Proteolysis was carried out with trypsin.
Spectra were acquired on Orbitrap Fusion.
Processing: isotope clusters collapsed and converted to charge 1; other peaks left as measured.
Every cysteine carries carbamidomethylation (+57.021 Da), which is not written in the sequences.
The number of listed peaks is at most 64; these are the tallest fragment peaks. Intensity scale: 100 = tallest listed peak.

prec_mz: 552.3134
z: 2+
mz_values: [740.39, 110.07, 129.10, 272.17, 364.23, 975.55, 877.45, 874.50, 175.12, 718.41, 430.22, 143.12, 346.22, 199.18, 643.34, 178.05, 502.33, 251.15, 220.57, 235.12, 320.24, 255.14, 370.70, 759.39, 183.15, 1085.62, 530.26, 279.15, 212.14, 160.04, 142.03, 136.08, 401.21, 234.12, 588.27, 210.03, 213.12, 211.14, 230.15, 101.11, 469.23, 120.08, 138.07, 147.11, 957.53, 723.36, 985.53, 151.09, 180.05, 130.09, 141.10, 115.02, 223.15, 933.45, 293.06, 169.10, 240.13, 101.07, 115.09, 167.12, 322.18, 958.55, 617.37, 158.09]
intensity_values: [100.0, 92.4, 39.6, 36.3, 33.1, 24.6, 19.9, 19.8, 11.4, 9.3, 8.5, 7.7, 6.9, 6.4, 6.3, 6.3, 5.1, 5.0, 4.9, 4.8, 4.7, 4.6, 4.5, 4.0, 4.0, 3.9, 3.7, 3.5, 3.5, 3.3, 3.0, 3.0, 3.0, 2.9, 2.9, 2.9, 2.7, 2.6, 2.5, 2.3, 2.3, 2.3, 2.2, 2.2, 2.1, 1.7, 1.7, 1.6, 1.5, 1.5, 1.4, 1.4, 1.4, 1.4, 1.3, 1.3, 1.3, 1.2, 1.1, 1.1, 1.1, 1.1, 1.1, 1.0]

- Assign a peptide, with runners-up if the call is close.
  ILHPIEEPR
How sure: 0.99

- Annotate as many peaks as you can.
  110.07 imm(H), 158.09 y1-17, 175.12 y1, 183.15 int. PI-28, 199.18 a2, 211.14 int. PI, 223.15 int. LH-28, 235.12 int. HP, 251.15 int. LH, 255.14 y2-17, 272.17 y2, 346.22 b3-18, 364.23 b3, 370.70 y6^2+, 401.21 y3, 430.22 y7-18^2+, 469.23 int. PIEE, 530.26 y4, 643.34 y5, 723.36 y6-17, 740.39 y6, 877.45 y7

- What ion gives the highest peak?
  mz=740.39; ion=y6; description=the last 6 residues (PIEEPR), charge 1+

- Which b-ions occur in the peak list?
  b3.

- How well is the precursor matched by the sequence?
  The mass error is -1.1 ppm, as the calculated m/z is 552.3140.